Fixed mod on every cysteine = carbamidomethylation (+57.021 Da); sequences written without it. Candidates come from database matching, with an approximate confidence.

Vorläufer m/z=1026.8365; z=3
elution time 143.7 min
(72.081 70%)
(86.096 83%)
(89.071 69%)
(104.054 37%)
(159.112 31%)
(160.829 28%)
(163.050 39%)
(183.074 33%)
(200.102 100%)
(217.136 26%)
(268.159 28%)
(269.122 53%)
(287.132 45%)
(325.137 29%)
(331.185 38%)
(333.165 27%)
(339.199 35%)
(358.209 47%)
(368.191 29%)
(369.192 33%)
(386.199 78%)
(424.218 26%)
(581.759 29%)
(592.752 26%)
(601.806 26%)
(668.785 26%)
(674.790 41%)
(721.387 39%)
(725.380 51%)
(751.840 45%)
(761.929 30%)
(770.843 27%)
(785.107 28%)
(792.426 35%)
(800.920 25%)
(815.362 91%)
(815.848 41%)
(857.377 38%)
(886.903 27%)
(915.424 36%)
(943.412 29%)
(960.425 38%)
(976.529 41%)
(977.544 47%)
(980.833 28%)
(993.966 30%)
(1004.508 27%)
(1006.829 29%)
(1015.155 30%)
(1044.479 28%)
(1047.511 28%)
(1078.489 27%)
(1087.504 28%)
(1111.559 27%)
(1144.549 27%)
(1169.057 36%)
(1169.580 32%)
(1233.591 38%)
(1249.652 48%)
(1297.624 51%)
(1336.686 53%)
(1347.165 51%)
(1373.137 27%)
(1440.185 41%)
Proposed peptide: unidentified
Precursor neutral mass: 3077.488 Da

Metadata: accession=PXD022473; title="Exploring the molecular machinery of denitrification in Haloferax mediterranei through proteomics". Biological source: Haloferax mediterranei ATCC 33500. Conditions of this sample: strain: R-4 (ATCC 33500); material: membrane fraction (detergent micelles); genotype: wild type; treatment: anaerobic with 50 mM nitrate (denitrifying); time: 6 days anaerobic incubation; medium: 20% salt water with 0.5% yeast extract; extract: Triton X-100 solubilised membrane proteins; method: reversed-phase peptide LC, positive ESI QTOF, Auto MS/MS. Protease for the digest: trypsin. Method used for fragmentation: CID.